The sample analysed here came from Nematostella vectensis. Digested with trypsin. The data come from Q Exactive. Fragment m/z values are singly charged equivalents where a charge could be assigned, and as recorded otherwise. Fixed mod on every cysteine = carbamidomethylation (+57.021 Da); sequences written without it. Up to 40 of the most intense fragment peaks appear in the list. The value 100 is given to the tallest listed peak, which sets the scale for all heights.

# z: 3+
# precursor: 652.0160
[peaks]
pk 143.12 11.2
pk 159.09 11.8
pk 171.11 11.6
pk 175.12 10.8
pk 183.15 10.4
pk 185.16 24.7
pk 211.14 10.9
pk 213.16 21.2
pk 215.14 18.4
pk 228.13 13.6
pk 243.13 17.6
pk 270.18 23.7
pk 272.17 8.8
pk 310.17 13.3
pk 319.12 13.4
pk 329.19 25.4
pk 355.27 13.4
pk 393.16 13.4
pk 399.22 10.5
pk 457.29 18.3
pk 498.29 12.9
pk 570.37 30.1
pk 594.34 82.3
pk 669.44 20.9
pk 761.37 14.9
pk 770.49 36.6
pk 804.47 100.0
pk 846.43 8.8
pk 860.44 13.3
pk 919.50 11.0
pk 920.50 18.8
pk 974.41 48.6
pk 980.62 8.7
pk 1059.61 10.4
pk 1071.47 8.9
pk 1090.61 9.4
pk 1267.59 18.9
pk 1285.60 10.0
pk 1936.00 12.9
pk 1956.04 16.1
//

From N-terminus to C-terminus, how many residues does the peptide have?
It contains 16 residues.

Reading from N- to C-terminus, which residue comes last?
R (arginine).

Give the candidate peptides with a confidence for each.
{"CWQIRDDPLTVLKPGR": "99%"}

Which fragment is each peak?
175.12 → y1
329.19 → y3
457.29 → y4
570.37 → y5
669.44 → y6
770.49 → y7
980.62 → y9
804.47 → y14(2+)
974.41 → b7
1071.47 → b8
1285.60 → b10
1267.59 → b10-H2O
319.12 → a2
183.15 → int PL-CO
185.16 → int VL-CO
211.14 → int PL
213.16 → int VL
215.14 → int LT
159.09 → imm W

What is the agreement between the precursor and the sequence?
Computed m/z 652.0158, giving +0.4 ppm error.

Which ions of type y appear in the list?
y1, y3, y4, y5, y6, y7, y9 and y14.

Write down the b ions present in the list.
b7, b8 and b10.

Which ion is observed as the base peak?
m/z 804.47 is identified as y14(2+), representing the last 14 residues (QIRDDPLTVLKPGR), charge 2+.